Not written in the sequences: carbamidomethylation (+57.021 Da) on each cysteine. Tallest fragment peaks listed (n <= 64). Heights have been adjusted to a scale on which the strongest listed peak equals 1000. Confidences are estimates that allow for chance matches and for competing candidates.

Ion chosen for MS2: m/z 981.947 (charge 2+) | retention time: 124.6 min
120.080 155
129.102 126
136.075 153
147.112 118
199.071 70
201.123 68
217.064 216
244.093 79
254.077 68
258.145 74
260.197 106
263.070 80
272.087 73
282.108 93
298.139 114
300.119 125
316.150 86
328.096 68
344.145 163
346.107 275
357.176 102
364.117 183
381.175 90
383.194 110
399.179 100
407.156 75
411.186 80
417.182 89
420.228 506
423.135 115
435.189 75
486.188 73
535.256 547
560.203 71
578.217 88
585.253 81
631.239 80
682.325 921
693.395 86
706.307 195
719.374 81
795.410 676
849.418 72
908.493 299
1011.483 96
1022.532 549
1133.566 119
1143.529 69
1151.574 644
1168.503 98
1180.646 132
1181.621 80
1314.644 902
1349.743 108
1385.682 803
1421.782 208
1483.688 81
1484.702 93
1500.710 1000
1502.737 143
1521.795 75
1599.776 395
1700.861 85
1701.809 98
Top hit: M(ox)N(deam)TVDAYENLLFDCLK - 98%
Chemical formula: C85H131N19O30S2
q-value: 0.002
Residues the ladder does not order: M1-N2
Annotation: y1+ = 147.112; y2+ = 260.197; y3+ = 420.228; y4+ = 535.256; y5+ = 682.325; y6+ = 795.410; y7+ = 908.493; y8+ = 1022.532; y9+ = 1151.574; y10+ = 1314.644; y11+ = 1385.682; y12+ = 1500.710; y13+ = 1599.776; b2+ = 263.070; b3+ = 364.117; b5+ = 578.217; y1-H2O+ = 129.102; y9-H2O+ = 1133.566; y12-NH3+ = 1483.688; b2-CH4SO+ = 199.071; b3-CH4SO+ = 300.119; b3-H2O+ = 346.107; b5-H2O+ = 560.203; b6-CH4SO+ = 585.253; b6-H2O+ = 631.239; int. TV = 201.123; int. EN = 244.093; int. N(deam)TV-H2O = 298.139; int. N(deam)TV = 316.150; int. ENL = 357.176; int. YEN = 407.156; int. FDC = 423.135; immonium F = 120.080; immonium Y = 136.075; y12-NH3+ 13C = 1484.702

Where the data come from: Sampled organism(s): Staphylococcus aureus. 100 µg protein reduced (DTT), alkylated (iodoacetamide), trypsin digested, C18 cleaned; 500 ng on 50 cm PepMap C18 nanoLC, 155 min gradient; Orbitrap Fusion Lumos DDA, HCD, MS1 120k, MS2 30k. Proteins were digested with trypsin. Mass spectrometer used: Orbitrap Fusion Lumos.